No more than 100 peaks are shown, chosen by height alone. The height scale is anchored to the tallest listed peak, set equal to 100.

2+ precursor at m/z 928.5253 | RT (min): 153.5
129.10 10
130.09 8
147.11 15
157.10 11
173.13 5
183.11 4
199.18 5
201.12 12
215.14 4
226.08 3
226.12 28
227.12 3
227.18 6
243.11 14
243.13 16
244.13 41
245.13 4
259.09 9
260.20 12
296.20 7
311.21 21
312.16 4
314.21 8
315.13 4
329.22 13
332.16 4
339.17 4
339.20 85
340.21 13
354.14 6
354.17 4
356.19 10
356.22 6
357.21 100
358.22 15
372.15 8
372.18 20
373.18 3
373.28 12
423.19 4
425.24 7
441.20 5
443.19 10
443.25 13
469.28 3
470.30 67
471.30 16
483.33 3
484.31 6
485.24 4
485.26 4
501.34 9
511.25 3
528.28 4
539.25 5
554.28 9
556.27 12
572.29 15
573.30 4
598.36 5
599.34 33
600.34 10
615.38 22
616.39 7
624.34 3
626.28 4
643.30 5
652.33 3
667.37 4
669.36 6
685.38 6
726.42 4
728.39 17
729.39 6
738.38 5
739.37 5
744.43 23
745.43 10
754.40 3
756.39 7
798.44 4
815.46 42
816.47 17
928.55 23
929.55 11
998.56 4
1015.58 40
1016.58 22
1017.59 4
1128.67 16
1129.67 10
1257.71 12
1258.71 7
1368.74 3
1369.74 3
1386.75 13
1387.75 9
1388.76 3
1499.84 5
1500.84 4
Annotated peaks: 129.10 [a1]; 130.09 [y1-NH3]; 147.11 [y1]; 157.10 [b1]; 173.13 [int SL-CO]; 183.11 [int SL-H2O]; 199.18 [int LL-CO]; 201.12 [int SL]; 215.14 [int LE-CO]; 226.12 [b2-H2O]; 227.12 [b2-H2O M+1]; 227.18 [int LL]; 243.11 [int NQ]; 243.13 [int LE]; 244.13 [b2]; 245.13 [b2 M+1]; 259.09 [int EE]; 260.20 [y2]; 296.20 [int SLL-H2O]; 314.21 [int SLL]; 315.13 [int AEN]; 329.22 [a3]; 339.20 [b3-H2O]; 340.21 [b3-H2O M+1]; 354.14 [int ENQ-H2O]; 354.17 [int LEE-H2O]; 356.19 [int NQL]; 356.22 [int LLE]; 357.21 [b3]; 358.22 [b3 M+1]; 372.15 [int ENQ]; 372.18 [int LEE]; 373.18 [int LEE M+1]; 373.28 [y3]; 443.19 [int AENQ]; 443.25 [int SLLE]; 469.28 [int NQLL]; 470.30 [b4]; 471.30 [b4 M+1]; 483.33 [y4-H2O]; 484.31 [y4-NH3]; 485.24 [int ENQL]; 485.26 [int LLEE]; 501.34 [y4]; 598.36 [y5-NH3]; 599.34 [b5]; 600.34 [b5 M+1]; 615.38 [y5]; 616.39 [y5 M+1]; 726.42 [y6-H2O]; 728.39 [b6]; 729.39 [b6 M+1]; 744.43 [y6]; 745.43 [y6 M+1]; 798.44 [y7-NH3]; 815.46 [y7]; 816.47 [y7 M+1]; 998.56 [y9-NH3]; 1015.58 [y9]; 1016.58 [y9 M+1]; 1017.59 [y9 M+2]; 1128.67 [y10]; 1129.67 [y10 M+1]; 1257.71 [y11]; 1258.71 [y11 M+1]; 1368.74 [y12-H2O]; 1369.74 [y12-H2O M+1]; 1386.75 [y12]; 1387.75 [y12 M+1]; 1388.76 [y12 M+2]; 1499.84 [y13]; 1500.84 [y13 M+1]
Candidates:
1. (carb)-LSLLEELSLAENQLLK	very likely, 90%
Modifications: carbamylation on the N-terminus; Explained intensity: 84%; Backbone bonds with an ion: 14 of 15; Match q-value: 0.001; Protein match: Mimecan (OGN, P20774); Order taken from the database: S8-L9

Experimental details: Derived from Homo sapiens. Recorded for this sample: material: nucleus pulposus; treatment: ex vivo explant culture with heavy arginine and lysine in hypoxia (1% oxygen); time: 7 days; medium: arginine- and lysine-free alpha-MEM with 10% dialysed FBS, Arg6 and Lys4. Peptides were generated by digestion with trypsin. Recorded with HCD fragmentation (instrument: Orbitrap Fusion Lumos).